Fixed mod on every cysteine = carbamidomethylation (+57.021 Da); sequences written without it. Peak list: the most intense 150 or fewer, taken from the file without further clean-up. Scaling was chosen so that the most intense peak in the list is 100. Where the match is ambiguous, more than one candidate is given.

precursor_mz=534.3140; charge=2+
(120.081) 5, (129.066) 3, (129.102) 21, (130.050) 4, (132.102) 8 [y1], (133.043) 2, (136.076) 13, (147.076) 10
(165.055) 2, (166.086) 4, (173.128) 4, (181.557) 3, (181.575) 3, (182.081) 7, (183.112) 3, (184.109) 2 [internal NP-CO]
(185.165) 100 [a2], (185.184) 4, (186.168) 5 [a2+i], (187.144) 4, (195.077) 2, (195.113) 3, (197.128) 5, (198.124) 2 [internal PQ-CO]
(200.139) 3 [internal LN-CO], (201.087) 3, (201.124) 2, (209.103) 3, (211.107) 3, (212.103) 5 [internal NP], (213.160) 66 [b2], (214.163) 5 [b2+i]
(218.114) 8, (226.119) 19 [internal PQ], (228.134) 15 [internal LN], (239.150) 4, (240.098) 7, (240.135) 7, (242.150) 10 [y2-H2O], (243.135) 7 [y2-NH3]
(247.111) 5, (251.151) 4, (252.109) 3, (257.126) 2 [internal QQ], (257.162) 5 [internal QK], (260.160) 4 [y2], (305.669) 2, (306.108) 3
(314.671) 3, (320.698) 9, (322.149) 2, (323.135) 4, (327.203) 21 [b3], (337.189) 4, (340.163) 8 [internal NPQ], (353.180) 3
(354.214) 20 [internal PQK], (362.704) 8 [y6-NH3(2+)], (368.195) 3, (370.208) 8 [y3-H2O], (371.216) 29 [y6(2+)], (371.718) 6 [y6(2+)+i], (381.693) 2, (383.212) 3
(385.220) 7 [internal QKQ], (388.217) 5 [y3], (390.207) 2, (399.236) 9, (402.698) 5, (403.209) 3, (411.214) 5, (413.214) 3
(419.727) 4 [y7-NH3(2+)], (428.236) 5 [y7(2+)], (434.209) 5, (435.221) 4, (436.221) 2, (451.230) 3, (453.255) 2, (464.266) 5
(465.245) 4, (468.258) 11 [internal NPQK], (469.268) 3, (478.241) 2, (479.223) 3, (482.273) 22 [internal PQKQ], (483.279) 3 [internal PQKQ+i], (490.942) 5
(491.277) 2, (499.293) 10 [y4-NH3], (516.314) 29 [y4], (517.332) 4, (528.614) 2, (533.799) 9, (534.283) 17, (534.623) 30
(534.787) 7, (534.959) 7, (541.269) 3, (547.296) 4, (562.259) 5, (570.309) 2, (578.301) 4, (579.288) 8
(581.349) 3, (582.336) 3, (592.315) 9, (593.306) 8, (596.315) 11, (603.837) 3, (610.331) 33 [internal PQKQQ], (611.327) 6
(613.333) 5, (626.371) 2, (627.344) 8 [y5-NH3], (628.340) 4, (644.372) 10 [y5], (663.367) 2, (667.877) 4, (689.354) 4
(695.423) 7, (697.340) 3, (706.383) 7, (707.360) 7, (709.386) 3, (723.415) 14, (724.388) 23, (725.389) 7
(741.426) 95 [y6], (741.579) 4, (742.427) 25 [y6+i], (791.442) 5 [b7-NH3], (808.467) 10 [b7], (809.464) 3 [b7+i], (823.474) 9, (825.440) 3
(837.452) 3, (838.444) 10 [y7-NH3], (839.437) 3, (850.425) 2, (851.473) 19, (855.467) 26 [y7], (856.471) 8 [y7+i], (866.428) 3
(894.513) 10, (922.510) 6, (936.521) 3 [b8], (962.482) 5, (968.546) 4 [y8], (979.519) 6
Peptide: VLNPQKQQL (confident, 99%)
Mods: none
Monoisotopic mass: 1066.6135 Da
Mass error: -0.0 ppm
Explained intensity: 55%
Backbone bonds with an ion: 8 of 8
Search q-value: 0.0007
Protein match: AP-1 complex subunit gamma-1 (AP1G1, O43747)
Observed mass: 1066.613 Da
Residues the ladder does not order: none

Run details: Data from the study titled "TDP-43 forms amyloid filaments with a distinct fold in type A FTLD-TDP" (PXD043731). Organism of origin: Homo sapiens. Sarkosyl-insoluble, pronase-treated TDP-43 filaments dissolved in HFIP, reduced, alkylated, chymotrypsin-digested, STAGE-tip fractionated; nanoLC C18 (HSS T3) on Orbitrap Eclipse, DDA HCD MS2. The sample was digested using chymotrypsin. Fragmentation: HCD; instrument: Orbitrap Eclipse.